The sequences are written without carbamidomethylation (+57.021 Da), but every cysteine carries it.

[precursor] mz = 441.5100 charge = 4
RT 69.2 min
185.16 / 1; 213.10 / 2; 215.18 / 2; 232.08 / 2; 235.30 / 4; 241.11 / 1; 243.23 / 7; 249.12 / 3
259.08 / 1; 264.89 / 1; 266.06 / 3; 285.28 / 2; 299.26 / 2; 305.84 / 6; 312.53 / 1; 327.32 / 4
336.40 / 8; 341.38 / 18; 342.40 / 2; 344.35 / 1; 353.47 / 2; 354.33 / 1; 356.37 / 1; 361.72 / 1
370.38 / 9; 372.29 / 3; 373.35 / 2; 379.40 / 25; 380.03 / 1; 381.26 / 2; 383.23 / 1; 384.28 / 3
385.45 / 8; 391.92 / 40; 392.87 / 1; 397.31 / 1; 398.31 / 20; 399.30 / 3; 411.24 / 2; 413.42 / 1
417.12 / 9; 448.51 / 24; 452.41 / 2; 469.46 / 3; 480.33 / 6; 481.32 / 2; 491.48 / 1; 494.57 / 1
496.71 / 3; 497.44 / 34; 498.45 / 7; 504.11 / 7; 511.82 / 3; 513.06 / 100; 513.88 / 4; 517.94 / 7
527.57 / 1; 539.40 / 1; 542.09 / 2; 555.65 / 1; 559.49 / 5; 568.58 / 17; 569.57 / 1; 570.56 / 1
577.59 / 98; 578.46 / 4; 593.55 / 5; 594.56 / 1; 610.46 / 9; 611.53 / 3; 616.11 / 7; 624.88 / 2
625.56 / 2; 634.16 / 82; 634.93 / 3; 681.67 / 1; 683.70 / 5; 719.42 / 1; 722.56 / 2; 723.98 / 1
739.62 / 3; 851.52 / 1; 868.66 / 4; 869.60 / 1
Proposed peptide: VLNAVLEEITGALHRK (prob. 99%)
PTMs: none
Elemental formula: C78H135N23O23
Monoisotopic mass: 1762.0101 Da
Precursor mass error: +0.4 ppm
Cleavages seen: 9 of 15
Neutral mass: 1762.011 Da
Peak assignments:
213.10,b2+
327.32,b3+
336.40,y9-H2O+++
341.38,y6++
370.38,a4+ or b7++
379.40,y10-H2O+++
385.45,y10+++
391.92,y7++
398.31,b4+
399.30,b4+ isotope
417.12,y11-H2O+++
448.51,y8++
480.33,b5-NH3+
481.32,b5-NH3+ isotope
497.44,b5+
498.45,b5+ isotope
513.06,y9++
542.09,b10++
568.58,y10-H2O++
577.59,y10++
610.46,b6+
611.53,b6+ isotope
634.16,y11++
683.70,y12++
739.62,b7+
868.66,b8+
869.60,b8+ isotope

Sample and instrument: Peptides were generated by digestion with trypsin. Fragments were measured at unit resolution, so match them within 0.5 m/z.